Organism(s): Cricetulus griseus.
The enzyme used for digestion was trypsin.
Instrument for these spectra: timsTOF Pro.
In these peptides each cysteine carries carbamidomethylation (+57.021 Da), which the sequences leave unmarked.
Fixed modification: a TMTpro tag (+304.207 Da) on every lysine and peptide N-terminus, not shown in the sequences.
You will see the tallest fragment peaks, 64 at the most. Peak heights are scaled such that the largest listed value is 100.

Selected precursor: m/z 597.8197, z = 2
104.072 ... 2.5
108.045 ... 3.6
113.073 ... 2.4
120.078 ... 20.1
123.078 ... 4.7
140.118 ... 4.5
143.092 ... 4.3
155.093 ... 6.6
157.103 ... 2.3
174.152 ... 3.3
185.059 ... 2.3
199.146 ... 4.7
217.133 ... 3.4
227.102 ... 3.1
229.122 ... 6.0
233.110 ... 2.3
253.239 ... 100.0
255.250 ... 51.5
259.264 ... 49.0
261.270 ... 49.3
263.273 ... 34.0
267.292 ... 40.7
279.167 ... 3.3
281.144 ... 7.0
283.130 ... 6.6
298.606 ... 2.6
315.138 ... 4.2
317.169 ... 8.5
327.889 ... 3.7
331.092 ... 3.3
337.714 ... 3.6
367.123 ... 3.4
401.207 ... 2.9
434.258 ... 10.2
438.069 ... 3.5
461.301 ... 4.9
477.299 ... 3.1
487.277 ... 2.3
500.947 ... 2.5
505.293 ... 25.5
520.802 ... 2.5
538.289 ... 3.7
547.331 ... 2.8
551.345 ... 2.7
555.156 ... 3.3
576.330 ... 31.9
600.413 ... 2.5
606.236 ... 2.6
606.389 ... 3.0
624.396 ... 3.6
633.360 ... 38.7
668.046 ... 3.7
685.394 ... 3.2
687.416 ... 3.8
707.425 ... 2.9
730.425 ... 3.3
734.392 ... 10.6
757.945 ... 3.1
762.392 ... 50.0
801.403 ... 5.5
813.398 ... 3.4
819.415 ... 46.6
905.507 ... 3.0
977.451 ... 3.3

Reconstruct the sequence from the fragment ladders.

The precursor's neutral mass is 1193.625 Da, given m/z 597.8197 and charge 2+.

Reading from the N-terminal end, the b series starts at a proton (1.007):
b1 434.258: +433.251 = E with the terminal +304.21
b2 505.293: +71.035 = A
b3 576.330: +71.037 = A
b4 633.360: +57.030 = G
b5 762.392: +129.032 = E
b6 819.415: +57.023 = G
Mass difference, last b ion to MH+ minus H2O: 357.21 = residues left unassigned

That gives EAAGEG<357.21>; these steps do not settle the rest.

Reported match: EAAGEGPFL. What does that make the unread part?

PFL accounts for the 357.21 gap (calc. 357.205).
Its calculated mass is 1193.625 Da, and the precursor gives 1193.625.

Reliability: 99%
Fragment annotation: 279.167 -> y2, 434.258 -> b1, 505.293 -> b2, 576.330 -> b3, 633.360 -> b4, 762.392 -> b5, 819.415 -> b6, 487.277 -> b2-H2O, 801.403 -> b6-H2O, 477.299 -> a2, 120.078 -> imm. F